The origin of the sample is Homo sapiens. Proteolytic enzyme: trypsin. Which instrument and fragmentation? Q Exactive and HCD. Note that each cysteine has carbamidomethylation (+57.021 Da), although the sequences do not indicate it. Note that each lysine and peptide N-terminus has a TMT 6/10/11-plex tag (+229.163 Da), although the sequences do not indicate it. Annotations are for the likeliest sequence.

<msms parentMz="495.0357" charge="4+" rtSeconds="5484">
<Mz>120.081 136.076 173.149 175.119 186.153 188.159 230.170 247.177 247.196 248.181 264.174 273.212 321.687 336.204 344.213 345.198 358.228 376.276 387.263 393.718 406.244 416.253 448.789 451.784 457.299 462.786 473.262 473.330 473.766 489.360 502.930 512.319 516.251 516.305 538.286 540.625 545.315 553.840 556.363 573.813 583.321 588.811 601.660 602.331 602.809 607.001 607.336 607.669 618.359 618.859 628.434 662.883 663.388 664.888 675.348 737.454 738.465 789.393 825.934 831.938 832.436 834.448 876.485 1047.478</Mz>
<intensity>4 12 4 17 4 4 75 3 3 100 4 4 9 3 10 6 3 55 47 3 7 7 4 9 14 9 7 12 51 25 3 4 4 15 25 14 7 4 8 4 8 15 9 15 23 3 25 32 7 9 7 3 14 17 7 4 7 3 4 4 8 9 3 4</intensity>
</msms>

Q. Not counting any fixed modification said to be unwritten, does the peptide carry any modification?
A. Yes, the peptide carries deamidation on Q3.

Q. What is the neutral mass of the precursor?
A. In daltons, 1976.114, from (m/z − 1.00728) × 4.

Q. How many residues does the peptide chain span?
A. 10 residues in total.

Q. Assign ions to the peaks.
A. 376.276 -> y1; 489.360 -> y2; 387.263 -> y4²⁺; 451.784 -> y5²⁺; 516.305 -> y6²⁺; 573.813 -> y7²⁺; 345.198 -> b1; 416.253 -> b3²⁺; 473.766 -> b4²⁺; 538.286 -> b5²⁺; 602.809 -> b6²⁺; 628.434 -> y3-NH3; 602.331 -> int KQ[Deamidated]D; 230.170 -> intact tag

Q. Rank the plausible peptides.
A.
#1 DKQ[Deamidated]DEEQRLK (99%)